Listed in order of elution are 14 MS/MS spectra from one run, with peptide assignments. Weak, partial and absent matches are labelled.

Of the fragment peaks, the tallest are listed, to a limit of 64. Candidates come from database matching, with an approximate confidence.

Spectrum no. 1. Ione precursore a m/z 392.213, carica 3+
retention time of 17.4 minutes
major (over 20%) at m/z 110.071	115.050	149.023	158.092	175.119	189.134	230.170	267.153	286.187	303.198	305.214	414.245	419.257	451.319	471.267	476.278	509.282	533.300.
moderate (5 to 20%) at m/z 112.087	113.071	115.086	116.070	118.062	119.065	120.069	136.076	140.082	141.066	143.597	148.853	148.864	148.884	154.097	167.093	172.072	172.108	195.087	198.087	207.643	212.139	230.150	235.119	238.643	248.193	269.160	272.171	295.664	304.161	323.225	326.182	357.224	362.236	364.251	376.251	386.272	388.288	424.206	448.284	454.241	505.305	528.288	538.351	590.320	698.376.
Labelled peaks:
143.597 y2++
172.072 internal GGG
172.108 y1-NH3+
189.134 y1+
269.160 y2-NH3+
286.187 y2+
305.214 tag ion
357.224 y3+
362.236 b1+
414.245 y4+
419.257 b2+
448.284 a3+
454.241 y5-NH3+
471.267 y5+
476.278 b3+
505.305 a4+
528.288 y6+
533.300 b4+
590.320 b5+
Ranking:
1) (+304.21)-GGGGGGGGGAPR(+14.02) | good, 90%
Molecular formula: C41[13C]7H80N16[15N]2O16; Calculated monoisotopic mass: 1173.6175 Da; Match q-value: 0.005

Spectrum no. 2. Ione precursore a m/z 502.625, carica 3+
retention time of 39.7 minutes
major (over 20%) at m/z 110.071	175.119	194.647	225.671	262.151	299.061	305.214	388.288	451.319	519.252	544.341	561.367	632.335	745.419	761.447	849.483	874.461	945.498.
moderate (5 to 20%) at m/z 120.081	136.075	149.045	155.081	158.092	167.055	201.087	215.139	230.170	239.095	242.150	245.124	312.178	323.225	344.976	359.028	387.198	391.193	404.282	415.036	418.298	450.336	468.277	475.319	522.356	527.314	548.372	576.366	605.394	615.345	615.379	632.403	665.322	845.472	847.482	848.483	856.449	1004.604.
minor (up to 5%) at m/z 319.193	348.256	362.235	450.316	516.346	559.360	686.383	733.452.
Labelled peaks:
158.092 y1-NH3+
175.119 y1+
245.124 y2-NH3+
262.151 y2+
305.214 tag ion
391.193 y3+
519.252 y4+
544.341 b2-NH3+
561.367 b2+
615.379 b3-NH3+
632.335 y5+
632.403 b3+
733.452 a4+
745.419 y6+
761.447 b4+
856.449 y7-H2O+
874.461 y7+
945.498 y8+
Ranking:
1) K(+304.21)QAEILQESR | good, 95%
Molecular formula: C58[13C]7H113N17[15N]2O21; Calculated monoisotopic mass: 1504.8534 Da; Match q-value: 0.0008

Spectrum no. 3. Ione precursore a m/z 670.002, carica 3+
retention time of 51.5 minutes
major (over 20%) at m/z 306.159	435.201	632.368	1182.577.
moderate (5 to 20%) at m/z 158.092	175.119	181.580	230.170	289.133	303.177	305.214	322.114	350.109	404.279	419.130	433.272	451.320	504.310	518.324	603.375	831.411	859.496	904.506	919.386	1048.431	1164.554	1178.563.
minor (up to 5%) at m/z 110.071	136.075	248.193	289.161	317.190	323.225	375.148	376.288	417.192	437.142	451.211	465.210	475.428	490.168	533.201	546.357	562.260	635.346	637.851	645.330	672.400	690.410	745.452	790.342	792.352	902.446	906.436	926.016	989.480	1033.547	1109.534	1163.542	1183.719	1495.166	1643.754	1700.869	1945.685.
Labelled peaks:
158.092 y1-NH3+
175.119 y1+
303.177 y2+
305.214 tag ion
376.288 a1+
404.279 b1+
518.324 b2+
562.260 y5+
632.368 b3+
745.452 b4+
790.342 y7+
859.496 b5+
919.386 y8+
1048.431 y9+
Ranking:
1) (+304.21)-VNNLNVEENNSGDQR at M+2 | firm, 99%
Molecular formula: C74[13C]7H133N25[15N]2O32; Calculated monoisotopic mass: 2004.9785 Da; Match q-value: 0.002

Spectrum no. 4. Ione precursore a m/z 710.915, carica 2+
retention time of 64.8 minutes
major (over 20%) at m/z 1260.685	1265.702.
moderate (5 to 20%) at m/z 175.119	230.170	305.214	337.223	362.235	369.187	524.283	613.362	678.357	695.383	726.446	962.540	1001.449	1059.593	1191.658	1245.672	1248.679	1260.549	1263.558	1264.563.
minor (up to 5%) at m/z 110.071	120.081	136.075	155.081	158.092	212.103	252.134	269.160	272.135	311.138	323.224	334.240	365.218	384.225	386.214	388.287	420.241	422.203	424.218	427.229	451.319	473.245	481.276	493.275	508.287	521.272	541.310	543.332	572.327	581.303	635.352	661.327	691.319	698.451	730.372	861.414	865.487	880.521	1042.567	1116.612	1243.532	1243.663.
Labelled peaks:
158.092 y1-NH3+
175.119 y1+
252.134 internal PPG
305.214 tag ion
334.240 a1+
362.235 b1+
365.218 internal PPGI
422.203 internal PGPP(+15.99)G
427.229 y4-NH3+
521.272 internal PGPP(+15.99)GV
524.283 y5-NH3+
541.310 y5+
581.303 y6-NH3+
613.362 b4+
678.357 y7-NH3+
695.383 y7+
698.451 a5+
726.446 b5+
865.487 y9+
880.521 b7+
962.540 y10+
1042.567 y11-NH3+
1059.593 y11+
Ranking:
1) (+304.21)-GPPGIPGPP(+15.99)GVR | fair, 70%

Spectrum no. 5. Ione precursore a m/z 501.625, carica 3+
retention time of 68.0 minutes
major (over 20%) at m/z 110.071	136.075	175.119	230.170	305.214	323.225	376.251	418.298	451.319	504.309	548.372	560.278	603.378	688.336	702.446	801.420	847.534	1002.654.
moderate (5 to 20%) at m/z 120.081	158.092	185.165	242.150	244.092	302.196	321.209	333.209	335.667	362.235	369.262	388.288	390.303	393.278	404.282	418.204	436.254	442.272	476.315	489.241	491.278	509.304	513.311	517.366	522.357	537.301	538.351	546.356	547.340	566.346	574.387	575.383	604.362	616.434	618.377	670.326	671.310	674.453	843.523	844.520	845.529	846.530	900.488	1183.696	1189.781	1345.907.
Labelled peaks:
158.092 y1-NH3+
175.119 y1+
242.150 internal LQ
244.092 internal NE
305.214 tag ion
335.667 y6-H2O++
376.251 b1+
418.204 y3+
476.315 a2+
489.241 y4+
491.278 y9-H2O++
504.309 b2+
560.278 y5+
575.383 a3+
603.378 b3+
670.326 y6-H2O+
671.310 y6-NH3+
674.453 a4+
688.336 y6+
702.446 b4+
801.420 y7+
900.488 y8+
Ranking:
1) (+304.21)-AQVVLQAANER | firm, 99%
Molecular formula: C58[13C]7H112N18[15N]2O20; Calculated monoisotopic mass: 1501.8537 Da; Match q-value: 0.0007

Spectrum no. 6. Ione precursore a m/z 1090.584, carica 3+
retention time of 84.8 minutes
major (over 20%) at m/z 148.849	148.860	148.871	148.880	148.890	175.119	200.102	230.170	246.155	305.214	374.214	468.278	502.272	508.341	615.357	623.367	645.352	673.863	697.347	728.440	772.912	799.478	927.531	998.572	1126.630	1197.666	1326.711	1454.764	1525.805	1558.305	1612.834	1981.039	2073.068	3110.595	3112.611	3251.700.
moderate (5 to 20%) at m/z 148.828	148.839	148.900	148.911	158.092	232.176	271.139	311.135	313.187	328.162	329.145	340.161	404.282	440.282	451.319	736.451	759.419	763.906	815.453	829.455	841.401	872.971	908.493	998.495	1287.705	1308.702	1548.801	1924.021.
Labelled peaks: no ion series assigned
Ranking: no peptide assigned

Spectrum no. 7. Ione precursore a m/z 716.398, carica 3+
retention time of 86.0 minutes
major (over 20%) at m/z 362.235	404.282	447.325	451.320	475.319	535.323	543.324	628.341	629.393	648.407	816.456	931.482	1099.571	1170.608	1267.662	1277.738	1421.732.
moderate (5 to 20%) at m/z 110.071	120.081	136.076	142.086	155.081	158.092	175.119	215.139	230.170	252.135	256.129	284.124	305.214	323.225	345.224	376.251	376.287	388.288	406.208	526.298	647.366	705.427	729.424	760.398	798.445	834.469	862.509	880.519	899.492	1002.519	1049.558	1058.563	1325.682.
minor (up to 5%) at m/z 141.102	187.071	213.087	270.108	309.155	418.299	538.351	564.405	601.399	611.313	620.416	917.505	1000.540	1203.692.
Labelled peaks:
155.081 internal PG
158.092 y1-NH3+
175.119 y1+
187.071 internal GE
252.135 internal PGP
284.124 internal PGE
305.214 tag ion
309.155 internal GPPG
345.224 y3+
362.235 b1+
406.208 internal PGPPG
447.325 a2+
475.319 b2+
601.399 a4+
611.313 y6-NH3+
628.341 y6+
629.393 b4+
798.445 y8+
862.509 b7-H2O+
880.519 b7+
899.492 y9+
1000.540 y10+
1170.608 y12+
1267.662 y13+
1421.732 y15+
Ranking:
1) (+304.21)-GIPGPPGPP(+15.99)GTTGLPGELGR | fair, 70%

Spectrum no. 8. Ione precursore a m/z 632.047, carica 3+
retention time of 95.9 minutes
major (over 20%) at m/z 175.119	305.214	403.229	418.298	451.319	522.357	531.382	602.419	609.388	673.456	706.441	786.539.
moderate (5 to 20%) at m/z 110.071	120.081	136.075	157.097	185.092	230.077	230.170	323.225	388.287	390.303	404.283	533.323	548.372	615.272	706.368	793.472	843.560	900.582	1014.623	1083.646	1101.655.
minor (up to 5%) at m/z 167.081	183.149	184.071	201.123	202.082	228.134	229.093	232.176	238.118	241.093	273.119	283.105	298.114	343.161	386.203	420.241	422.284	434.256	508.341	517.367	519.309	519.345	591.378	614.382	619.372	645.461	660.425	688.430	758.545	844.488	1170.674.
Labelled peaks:
157.097 internal SP-CO
167.081 internal SP-H2O
184.071 internal NS-H2O
185.092 internal SP
202.082 internal NS
228.134 internal LGG
229.093 internal GGN
305.214 tag ion
343.161 internal SPSA
390.303 a1+
418.298 b1+
451.319 y1+
522.357 y2+
531.382 b2+
591.378 y3-H2O+
602.419 b3+
609.388 y3+
645.461 a4+
673.456 b4+
688.430 y4-H2O+
706.441 y4+
758.545 a5+
786.539 b5+
793.472 y5+
843.560 b6+
900.582 b7+
1014.623 b8+
1083.646 b9-H2O+
1101.655 b9+
1170.674 b10-H2O+
Ranking:
1) (+304.21)-LLAALGGNSSPSAK(+304.21) | firm, 99%
Molecular formula: C71[13C]14H146N18[15N]4O25; Calculated monoisotopic mass: 1893.1181 Da; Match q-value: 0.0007

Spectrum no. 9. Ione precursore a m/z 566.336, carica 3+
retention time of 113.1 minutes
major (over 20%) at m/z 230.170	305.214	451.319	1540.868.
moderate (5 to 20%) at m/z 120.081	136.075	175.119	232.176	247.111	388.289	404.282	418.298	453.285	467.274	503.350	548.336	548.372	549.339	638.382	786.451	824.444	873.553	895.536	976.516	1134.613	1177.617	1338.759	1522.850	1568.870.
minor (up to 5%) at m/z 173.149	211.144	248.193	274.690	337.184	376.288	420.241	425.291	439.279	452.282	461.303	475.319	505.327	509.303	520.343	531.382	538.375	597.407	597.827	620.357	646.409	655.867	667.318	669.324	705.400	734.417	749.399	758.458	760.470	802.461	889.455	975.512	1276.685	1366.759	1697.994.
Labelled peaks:
136.075 immonium Y
175.119 y1+
305.214 tag ion
376.288 a1+
404.282 b1+
503.350 b2+
597.407 y5+
597.827 y10++
760.470 y6+
824.444 b5+
873.553 y7+
1177.617 y10-NH3+
1276.685 y11-NH3+
Ranking:
1) (+304.21)-VVPSDLYPLVLR plus a sodium ion in place of a proton (+21.982 Da), site not determined | tentative, 40%

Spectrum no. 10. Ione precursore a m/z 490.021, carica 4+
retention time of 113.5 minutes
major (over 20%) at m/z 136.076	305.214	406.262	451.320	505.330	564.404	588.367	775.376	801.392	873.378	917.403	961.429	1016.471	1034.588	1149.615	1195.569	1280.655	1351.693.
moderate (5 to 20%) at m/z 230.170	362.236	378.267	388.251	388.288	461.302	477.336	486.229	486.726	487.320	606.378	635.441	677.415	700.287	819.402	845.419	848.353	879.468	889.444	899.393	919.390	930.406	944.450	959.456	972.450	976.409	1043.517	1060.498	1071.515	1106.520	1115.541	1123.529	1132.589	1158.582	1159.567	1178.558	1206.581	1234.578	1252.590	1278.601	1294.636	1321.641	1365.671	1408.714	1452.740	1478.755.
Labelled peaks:
136.076 immonium Y
305.214 tag ion
378.267 a1+
406.262 b1+
451.320 y1+
477.336 a2+
487.320 b2-H2O+
505.330 b2+
564.404 y2+
588.367 b3-H2O+
606.378 b3+
635.441 y3+
677.415 b4+
961.429 b6+
1060.498 b7+
1132.589 y7-NH3+
1149.615 y7+
1159.567 b8+
1280.655 y8+
1351.693 y9+
1452.740 y10+
Ranking:
1) (+304.21)-TVTAMDVVYALK(+304.21), carrying a calcium ion in place of two protons (+37.947 Da) at an undetermined site | good, 90%

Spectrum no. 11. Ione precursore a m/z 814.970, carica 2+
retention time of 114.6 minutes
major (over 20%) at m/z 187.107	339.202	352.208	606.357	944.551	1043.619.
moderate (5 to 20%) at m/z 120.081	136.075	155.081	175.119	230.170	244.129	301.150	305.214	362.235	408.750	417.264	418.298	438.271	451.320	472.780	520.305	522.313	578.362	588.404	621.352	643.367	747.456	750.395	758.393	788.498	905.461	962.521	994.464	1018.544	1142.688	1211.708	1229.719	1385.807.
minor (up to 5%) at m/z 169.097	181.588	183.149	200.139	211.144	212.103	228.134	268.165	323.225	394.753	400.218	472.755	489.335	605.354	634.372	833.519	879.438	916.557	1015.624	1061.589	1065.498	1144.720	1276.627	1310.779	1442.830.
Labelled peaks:
120.081 immonium F
155.081 internal GP
169.097 y2-H2O+
183.149 internal PL-CO
187.107 y2+
200.139 internal QV-CO
211.144 internal PL
212.103 internal GGP
228.134 internal QV
244.129 y3+
301.150 y4+
305.214 tag ion
339.202 internal PLQ
362.235 b1+
400.218 y5+
438.271 internal PLQV
578.362 a3+
606.357 b3+
916.557 a6+
944.551 b6+
1015.624 a7+
1043.619 b7+
1142.688 b8+
1211.708 b9-H2O+
1229.719 b9+
1310.779 b10-H2O+
1385.807 b11+
1442.830 b12+
Ranking:
1) (+304.21)-GPFPLQVVSVGGPA | firm, 99%
Molecular formula: C70[13C]7H122N16[15N]2O20; Calculated monoisotopic mass: 1627.9258 Da; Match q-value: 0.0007

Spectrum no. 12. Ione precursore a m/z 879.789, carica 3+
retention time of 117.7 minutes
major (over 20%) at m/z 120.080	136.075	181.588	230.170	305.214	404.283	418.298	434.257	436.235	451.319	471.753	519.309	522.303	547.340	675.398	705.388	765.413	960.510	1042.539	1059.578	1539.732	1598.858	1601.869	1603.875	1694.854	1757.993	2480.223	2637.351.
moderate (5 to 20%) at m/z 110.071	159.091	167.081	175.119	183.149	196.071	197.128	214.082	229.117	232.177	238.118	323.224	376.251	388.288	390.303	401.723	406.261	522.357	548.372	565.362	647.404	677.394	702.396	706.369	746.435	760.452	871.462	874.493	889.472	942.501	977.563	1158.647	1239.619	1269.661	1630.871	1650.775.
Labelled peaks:
120.080 immonium F
305.214 tag ion
406.261 a1+
434.257 b1+
451.319 y1+
547.340 b2+
647.404 a3+
675.398 b3+
746.435 b4+
874.493 b5+
1650.775 y11+
1694.854 b12+
2637.351 parent+
Ranking:
1) (+304.21)-ELQAQIAELQEDFESEK(+304.21) with a sodium ion in place of a proton (+21.982 Da) (unlocalised) | tentative, 40%

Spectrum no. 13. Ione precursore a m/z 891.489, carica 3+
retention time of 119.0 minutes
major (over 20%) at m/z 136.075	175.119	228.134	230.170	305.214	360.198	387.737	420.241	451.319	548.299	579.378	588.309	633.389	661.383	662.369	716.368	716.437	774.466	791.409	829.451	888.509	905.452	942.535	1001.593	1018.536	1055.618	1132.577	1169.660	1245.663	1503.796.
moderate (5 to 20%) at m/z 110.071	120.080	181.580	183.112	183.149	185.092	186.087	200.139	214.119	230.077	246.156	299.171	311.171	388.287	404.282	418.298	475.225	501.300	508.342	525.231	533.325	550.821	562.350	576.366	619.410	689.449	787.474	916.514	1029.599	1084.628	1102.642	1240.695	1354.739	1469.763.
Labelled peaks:
175.119 y1+
186.087 internal NA
200.139 internal LN-CO
228.134 internal LN
230.077 internal DN
246.156 y2+
299.171 internal ANI
305.214 tag ion
360.198 y3+
420.241 b1+
475.225 y4+
548.299 b2+
588.309 y5+
633.389 a3+
661.383 b3+
716.368 y6+
774.466 b4+
829.451 y7+
888.509 b5+
942.535 y8+
1001.593 b6+
1055.618 y9+
1084.628 b7-H2O+
1102.642 b7+
1169.660 y10+
1240.695 y11+
1354.739 y12+
1469.763 y13+
1503.796 b11+
Ranking:
1) (+304.21)-N(+0.98)QILNLTTDNANILLQIDNAR | firm, 99%
Molecular formula: C108[13C]7H195N31[15N]2O39; Calculated monoisotopic mass: 2671.4465 Da; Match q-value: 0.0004

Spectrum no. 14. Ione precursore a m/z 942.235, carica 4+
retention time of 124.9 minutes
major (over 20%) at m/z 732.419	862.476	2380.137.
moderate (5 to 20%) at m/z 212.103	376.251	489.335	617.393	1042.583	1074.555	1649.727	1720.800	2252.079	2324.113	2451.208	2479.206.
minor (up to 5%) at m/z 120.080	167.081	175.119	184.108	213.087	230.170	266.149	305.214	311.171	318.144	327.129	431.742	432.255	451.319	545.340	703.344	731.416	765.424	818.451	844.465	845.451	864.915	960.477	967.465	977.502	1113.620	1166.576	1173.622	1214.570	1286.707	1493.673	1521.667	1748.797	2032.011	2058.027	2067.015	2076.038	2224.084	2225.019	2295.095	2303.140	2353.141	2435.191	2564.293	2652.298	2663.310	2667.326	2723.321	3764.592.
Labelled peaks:
120.080 immonium F
175.119 y1+
184.108 internal PN-CO
212.103 internal PN
213.087 internal DP
305.214 tag ion
311.171 internal PNV
318.144 internal PGY
327.129 internal DPN
376.251 b1+
431.742 y8++
432.255 y4+
489.335 b2+
545.340 y5+
617.393 b3+
732.419 b4+
765.424 y7+
844.465 y8-H2O+
845.451 y8-NH3+
862.476 y8+
960.477 y9-NH3+
977.502 y9+
1042.583 b7+
1074.555 y10+
1113.620 b8+
1173.622 y11+
1286.707 y12+
2067.015 b16+
2324.113 b19+
2435.191 y23+
Ranking:
1) (+304.21)-ALQDPNVAAFMVEPIQGEAGVIVPDPGYLTGVR with a calcium ion in place of two protons (+37.947 Da); the site is not settled | good, 90%

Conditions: In terms of species, the sample is from Mus musculus. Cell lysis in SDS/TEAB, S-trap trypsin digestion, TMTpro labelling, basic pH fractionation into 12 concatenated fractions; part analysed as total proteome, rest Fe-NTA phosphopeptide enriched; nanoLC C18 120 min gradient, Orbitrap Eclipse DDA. Conditions of this sample: material: chondrocytes; extract: total protein (unenriched); fraction: 04. Cleaved with trypsin.